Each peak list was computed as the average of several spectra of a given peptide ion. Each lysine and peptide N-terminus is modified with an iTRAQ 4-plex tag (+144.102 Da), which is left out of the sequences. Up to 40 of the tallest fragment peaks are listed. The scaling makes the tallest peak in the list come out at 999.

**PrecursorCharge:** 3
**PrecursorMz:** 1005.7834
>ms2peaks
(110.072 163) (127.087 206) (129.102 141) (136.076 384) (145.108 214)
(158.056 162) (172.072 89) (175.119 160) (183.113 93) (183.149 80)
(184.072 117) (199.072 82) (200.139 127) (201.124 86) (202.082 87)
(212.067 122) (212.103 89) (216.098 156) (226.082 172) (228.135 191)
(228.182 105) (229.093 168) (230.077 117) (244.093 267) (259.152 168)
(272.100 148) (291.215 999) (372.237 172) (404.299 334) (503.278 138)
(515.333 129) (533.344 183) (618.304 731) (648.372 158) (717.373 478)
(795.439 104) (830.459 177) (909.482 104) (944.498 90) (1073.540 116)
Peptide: NIMDVLNEFS[Phospho]SSNGMNENFDELK
How sure: weak, 40%
Alternative assignments: NIMDVLNEFSS[Phospho]SNGMNENFDELK (very weak, 30%); NIMDVLNEFSSS[Phospho]NGMNENFDELK (very weak, 30%)
The peaks do not settle the modification site.
Annotation for the leading candidate: 291.215 [y(1) +K] | 404.299 [y(2) +L] | 533.344 [y(3) +E] | 648.372 [y(4) +D] | 795.439 [y(5) +F] | 909.482 [y(6) +N] | 259.152 [b(1) +N] | 372.237 [b(2) +I] | 503.278 [b(3) +M] | 618.304 [b(4) +D] | 717.373 [b(5) +V] | 830.459 [b(6) +L] | 944.498 [b(7) +N] | 1073.540 [b(8) +E] | 515.333 [y(3)-H2O] | 172.072 [internal-NG] | 184.072 [internal-SN-H2O] | 200.139 [internal-LN-CO] | 202.082 [internal-SN] | 216.098 [internal-NE-CO] | 226.082 [internal-NE-H2O] | 228.135 [internal-LN] | 244.093 [internal-NE] | 145.108 [whole tag]

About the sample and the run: Biological source: Plasmodium falciparum. MS/MS fragmentation: HCD.